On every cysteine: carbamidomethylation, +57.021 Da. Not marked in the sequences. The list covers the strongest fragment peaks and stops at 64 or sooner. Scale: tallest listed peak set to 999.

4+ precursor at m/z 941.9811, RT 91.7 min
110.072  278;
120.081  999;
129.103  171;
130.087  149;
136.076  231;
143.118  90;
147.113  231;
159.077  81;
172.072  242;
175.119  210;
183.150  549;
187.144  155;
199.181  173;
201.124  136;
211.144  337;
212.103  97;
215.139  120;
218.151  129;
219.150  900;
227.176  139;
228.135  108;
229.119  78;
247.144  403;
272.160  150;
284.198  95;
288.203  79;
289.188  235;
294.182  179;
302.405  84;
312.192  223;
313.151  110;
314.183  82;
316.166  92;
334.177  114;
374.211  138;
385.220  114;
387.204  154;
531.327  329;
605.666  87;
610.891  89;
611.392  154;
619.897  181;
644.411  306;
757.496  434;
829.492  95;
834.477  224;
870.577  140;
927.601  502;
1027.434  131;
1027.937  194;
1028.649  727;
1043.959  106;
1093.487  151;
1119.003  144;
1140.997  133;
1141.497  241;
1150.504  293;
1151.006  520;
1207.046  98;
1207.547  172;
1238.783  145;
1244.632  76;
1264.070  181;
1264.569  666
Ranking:
* FVSAIEGM[Oxidation]HPNQEDHETFVDINPLTGIILK[GG]AAK - good, 90%
Elemental formula: C167H262N44O53S
Theoretical neutral mass: 3763.8880 Da
Backbone bonds with an ion: 14 of 32
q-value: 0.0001
Observed mass: 3763.895 Da
Order not fixed by the main ion series: F1-V2, A4-D20, P23-L24
Annotation: 110.072 is Imm-H; 120.081 is Imm-F; 129.103 is y1-H2O; 130.087 is y1-NH3; 147.113 is y1; 159.077 is int SA; 183.150 is int PL-CO; 187.144 is int LT-CO; 199.181 is int II-CO; 201.124 is y2-NH3; 211.144 is int PL; 212.103 is int PN; 215.139 is int LT; 218.151 is y2; 219.150 is a2; 227.176 is int II; 228.135 is int IN; 229.119 is int DI; 247.144 is b2; 272.160 is y3-NH3; 284.198 is int GII; 289.188 is y3; 294.182 is int PLT-H2O; 312.192 is int PLT; 314.183 is int K[GG]A; 316.166 is b3-H2O; 334.177 is b3; 385.220 is int K[GG]AA; 387.204 is b4-H2O; 531.327 is y4; 610.891 is y11-H2O++; 619.897 is y11++; 644.411 is y5; 757.496 is y6; 870.577 is y7; 927.601 is y8; 1028.649 is y9; 1141.497 is b20-H2O++; 1150.504 is b20++; 1151.006 is b20++ M+1; 1207.046 is b21++; 1207.547 is b21++ M+1; 1238.783 is y11; 1264.070 is b22++

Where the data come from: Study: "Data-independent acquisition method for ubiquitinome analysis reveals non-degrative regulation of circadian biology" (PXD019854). Sample from Homo sapiens. Sample details: strain: U2OS; material: cells; treatment: MG132 (proteasome inhibitor); dose: 10 µM; time: 4 h; medium: DMEM with 10% fetal bovine serum; extract: diGly (K-ε-GG) antibody enrichment; fraction: pool P2. The digest was prepared with trypsin. Fragmentation was carried out by HCD, with Q Exactive as the instrument.